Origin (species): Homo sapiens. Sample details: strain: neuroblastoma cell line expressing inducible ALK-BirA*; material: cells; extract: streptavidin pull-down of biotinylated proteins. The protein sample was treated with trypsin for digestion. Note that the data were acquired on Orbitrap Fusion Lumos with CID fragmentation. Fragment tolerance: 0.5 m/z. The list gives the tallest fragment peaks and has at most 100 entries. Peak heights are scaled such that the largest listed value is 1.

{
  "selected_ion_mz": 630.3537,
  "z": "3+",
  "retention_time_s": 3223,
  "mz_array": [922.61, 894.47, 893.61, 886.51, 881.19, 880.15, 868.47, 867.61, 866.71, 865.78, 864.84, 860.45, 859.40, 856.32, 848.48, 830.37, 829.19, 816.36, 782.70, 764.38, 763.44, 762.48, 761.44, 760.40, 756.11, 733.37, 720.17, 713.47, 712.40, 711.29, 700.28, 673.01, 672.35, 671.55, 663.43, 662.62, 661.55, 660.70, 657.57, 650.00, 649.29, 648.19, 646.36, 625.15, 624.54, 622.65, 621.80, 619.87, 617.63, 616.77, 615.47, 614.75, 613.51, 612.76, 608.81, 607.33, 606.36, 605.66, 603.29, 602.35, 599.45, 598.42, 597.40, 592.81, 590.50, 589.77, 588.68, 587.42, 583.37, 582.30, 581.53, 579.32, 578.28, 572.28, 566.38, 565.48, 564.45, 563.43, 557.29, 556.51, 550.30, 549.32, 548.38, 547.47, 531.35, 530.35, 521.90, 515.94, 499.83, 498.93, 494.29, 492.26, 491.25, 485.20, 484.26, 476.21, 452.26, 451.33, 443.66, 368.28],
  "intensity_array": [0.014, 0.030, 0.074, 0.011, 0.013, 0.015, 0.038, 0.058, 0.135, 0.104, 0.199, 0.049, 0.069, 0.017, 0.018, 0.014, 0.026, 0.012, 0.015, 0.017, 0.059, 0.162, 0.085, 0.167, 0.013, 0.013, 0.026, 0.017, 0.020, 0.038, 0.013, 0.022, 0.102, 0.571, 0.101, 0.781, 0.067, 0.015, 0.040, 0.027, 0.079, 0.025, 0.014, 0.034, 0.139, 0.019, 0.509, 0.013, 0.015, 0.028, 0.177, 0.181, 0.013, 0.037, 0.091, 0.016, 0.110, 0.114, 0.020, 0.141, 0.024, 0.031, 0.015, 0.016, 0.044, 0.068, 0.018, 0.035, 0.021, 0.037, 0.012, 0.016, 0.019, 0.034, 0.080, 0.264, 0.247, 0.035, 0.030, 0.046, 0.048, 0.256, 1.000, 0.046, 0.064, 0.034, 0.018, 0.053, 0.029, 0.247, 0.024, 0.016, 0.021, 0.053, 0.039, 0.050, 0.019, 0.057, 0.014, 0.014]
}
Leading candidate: (+304.21)-GEGPDVHMTLPK(+304.21)
Confidence: near certain
PTMs: a TMTpro tag on the N-terminus and a TMTpro tag on K12
Chemical formula: C71[13C]14H139N17[15N]4O24S
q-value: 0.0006
Protein: Neuroblast differentiation-associated protein AHNAK (AHNAK, Q09666)
Position in protein: 643-654
Residues the ladder does not order: G1-E2, G3-D5, L10-P11
Ions assigned:
m/z 451.33: y1
m/z 661.55: y3
m/z 762.48: y4
m/z 893.61: y5
m/z 565.48: y7²⁺
m/z 491.25: b2
m/z 760.40: b5
m/z 859.40: b6
m/z 498.93: b7²⁺
m/z 564.45: b8²⁺
m/z 614.75: b9²⁺
m/z 548.38: y2 or b3
m/z 662.62: b10-H2O²⁺ or y9-H2O²⁺
m/z 671.55: y9²⁺ or b10²⁺
m/z 624.54: prec-H2O³⁺
m/z 452.26: y1 13C
m/z 761.44: b5 13C
m/z 763.44: y4 13C
m/z 860.45: b6 13C
m/z 894.47: y5 13C